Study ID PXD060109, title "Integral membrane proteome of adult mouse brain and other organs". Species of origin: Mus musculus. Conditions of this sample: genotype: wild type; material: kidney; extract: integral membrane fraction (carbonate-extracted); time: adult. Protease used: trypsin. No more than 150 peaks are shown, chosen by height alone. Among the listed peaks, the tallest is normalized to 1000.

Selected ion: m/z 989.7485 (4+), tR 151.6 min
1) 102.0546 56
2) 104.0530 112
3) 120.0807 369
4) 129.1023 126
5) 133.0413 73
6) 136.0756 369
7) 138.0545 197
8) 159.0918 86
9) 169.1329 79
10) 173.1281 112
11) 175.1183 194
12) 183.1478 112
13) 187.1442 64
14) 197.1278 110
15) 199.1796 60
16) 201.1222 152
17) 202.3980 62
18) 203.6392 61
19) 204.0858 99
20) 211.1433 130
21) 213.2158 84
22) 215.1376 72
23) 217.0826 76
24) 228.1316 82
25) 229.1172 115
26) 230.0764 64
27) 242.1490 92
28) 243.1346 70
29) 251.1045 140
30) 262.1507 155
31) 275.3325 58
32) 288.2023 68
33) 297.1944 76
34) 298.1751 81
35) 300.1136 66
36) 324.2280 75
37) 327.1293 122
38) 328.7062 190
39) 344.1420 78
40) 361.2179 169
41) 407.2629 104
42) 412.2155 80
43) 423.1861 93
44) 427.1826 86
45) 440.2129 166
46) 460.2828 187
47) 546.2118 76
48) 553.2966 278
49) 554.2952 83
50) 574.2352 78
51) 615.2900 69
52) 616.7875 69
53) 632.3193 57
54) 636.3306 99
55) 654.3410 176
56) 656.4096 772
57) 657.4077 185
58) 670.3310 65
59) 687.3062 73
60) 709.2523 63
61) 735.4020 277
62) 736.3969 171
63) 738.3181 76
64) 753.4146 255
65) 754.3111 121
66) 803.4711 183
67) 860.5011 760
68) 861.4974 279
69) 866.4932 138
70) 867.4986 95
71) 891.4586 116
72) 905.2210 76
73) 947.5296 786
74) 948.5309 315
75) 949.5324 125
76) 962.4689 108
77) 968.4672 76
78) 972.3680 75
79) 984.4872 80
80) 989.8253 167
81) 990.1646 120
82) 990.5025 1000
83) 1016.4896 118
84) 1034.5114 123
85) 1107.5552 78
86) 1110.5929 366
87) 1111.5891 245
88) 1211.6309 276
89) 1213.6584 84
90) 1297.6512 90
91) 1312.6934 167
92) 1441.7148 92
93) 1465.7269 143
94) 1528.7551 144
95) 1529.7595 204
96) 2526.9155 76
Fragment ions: 175.1183 -> y1, 262.1507 -> y2, 361.2179 -> y3, 460.2828 -> y4, 656.4096 -> y6, 328.7062 -> y6²⁺, 803.4711 -> y7, 860.5011 -> y8, 947.5296 -> y9, 1110.5929 -> y10, 1211.6309 -> y11, 1312.6934 -> y12, 1441.7148 -> y13, 1528.7551 -> y14, 230.0764 -> b2, 327.1293 -> b3, 440.2129 -> b4, 553.2966 -> b5, 654.3410 -> b6, 753.4146 -> b7, 866.4932 -> b8, 1297.6512 -> b12, 1529.7595 -> b14, 984.4872 -> y18-NH3²⁺, 423.1861 -> b4-NH3, 636.3306 -> b6-H2O, 735.4020 -> b7-H2O, 412.2155 -> a4, 169.1329 -> int(PV-CO), 173.1281 -> int(TV-CO), 183.1478 -> int(PL-CO), 187.1442 -> int(LT-CO), 197.1278 -> int(PV), 201.1222 -> int(TV), 211.1433 -> int(PL), 215.1376 -> int(LT), 217.0826 -> int(SE), 229.1172 -> int(VE), 324.2280 -> int(PLL), 344.1420 -> int(VED), 102.0546 -> immonium E, 104.0530 -> immonium M, 120.0807 -> immonium F, 136.0756 -> immonium Y, 554.2952 -> b5 isotope, 657.4077 -> y6 isotope, 861.4974 -> y8 isotope, 867.4986 -> b8 isotope, 948.5309 -> y9 isotope, 949.5324 -> y9 2nd isotope, 1111.5891 -> y10 isotope
Peptide candidates:
1) NDPLLTVLTQDSMTVEDVETIISETTYSGFPVVVSR	99%
Mods: none; Molecular formula: C173H279N41O62S; Monoisotopic mass: 3954.9660 Da; Precursor mass error: -0.3 ppm; Bonds covered: 22 of 35; From protein: H(+)/Cl(-) exchange transporter 5 (Clcn5, Q9WVD4); Residues: 661-696; Organism: Mus musculus; Observed mass: 3954.965 Da; Order taken from the database: N1-D2, T9-S12, M13-T14, V15-I22, P31-V32